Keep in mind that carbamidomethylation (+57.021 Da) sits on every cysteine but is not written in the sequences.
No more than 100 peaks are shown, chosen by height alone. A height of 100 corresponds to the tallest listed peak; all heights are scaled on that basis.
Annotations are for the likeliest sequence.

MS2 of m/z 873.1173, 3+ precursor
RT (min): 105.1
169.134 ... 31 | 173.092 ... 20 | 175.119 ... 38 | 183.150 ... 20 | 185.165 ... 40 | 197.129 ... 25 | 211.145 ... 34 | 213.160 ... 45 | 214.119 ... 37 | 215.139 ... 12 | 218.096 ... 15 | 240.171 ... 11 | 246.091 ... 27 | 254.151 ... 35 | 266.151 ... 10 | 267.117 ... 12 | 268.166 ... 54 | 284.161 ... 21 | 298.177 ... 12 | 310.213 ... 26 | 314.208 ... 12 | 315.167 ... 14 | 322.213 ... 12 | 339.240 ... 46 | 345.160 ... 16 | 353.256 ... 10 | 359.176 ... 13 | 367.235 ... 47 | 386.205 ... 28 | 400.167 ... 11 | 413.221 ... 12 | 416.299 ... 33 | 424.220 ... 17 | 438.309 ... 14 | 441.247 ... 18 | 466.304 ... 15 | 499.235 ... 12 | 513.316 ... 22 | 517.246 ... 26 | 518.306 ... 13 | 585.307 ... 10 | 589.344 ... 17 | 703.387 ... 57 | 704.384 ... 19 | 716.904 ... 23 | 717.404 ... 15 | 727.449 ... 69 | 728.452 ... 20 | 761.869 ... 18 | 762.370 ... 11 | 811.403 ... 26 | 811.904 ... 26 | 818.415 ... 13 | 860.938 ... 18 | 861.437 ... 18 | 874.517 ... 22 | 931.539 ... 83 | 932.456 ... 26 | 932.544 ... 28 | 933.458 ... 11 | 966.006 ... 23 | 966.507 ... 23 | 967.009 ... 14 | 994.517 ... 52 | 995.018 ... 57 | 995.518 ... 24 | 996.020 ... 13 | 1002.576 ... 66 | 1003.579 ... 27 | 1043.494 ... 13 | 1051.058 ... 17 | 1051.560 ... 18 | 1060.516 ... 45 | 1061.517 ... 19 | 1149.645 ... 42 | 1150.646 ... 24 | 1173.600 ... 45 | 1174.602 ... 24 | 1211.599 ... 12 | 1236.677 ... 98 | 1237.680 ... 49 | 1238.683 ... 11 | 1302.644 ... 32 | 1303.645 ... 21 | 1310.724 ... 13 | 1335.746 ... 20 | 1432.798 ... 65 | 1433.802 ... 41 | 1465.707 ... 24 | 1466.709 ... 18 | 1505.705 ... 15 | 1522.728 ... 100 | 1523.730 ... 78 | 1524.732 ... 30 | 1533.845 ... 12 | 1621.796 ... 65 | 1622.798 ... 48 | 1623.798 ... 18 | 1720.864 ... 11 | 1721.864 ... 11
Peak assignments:
  1522.728 y14
  1523.730 y14 13C
  1621.796 y15
  995.018 y19(2+) 13C
  703.387 y7
  268.166 IGP internal
  994.517 y19(2+)
  1622.798 y15 13C
  367.235 GPLV internal
  1060.516 y10
  1173.600 y11
  175.119 y1
  254.151 b3-H2O
  1302.644 y12
  1524.732 y14 13C2
  386.205 b4
  811.904 y15(2+) 13C
  310.213 PLV internal
  811.403 y15(2+)
  932.456 y9
  517.246 b5
  995.518 y19(2+) 13C2
  1174.602 y11 13C
  1465.707 y13
  966.006 y18(2+)
  966.507 y18(2+) 13C
  1303.645 y12 13C
  173.092 b2
  704.384 y7 13C
  1061.517 y10 13C
  1466.709 y13 13C
  761.869 y14(2+)
  860.938 y16(2+)
  1623.798 y15 13C2
  861.437 y16(2+) 13C
  1051.560 y20(2+) 13C
  1051.058 y20(2+)
  589.344 y6
  345.160 VNM internal
  466.304 PLVVG internal
  1505.705 y14-NH3
  315.167 TVN internal
  967.009 y18(2+) 13C2
  818.415 y8
  359.176 NMI internal
  1043.494 y10-NH3
  518.306 y5
  996.020 y19(2+) 13C3
  499.235 b5-H2O
  762.370 y14(2+) 13C
  933.458 y9 13C
  1720.864 y16
  1721.864 y16 13C
Interpretation: ATVNMIGPLVVGYEIQNDNAGSGK[Methyl]R (confidence 0.85)
Modified residues: methylation on K24
Molecular formula: C112H185N33O37S
Intensity explained: 53%
Bond coverage: 18 of 24
Species: Fusobacterium nucleatum
Stretches of unproven order: A1-T2, V3-N4, P8-L9, G21-K24

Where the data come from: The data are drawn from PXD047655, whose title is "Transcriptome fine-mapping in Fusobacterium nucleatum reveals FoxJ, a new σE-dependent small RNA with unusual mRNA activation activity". Sample from Fusobacterium nucleatum subsp. nucleatum ATCC 23726. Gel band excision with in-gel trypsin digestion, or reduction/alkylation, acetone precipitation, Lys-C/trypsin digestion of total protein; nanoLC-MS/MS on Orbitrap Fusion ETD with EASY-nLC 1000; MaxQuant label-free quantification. Sample details: strain: ATCC 23726; material: cells; genome: NZ_CP028109.1. Proteins were proteolysed with trypsin. Fragmentation was carried out by HCD, with Orbitrap Fusion as the instrument.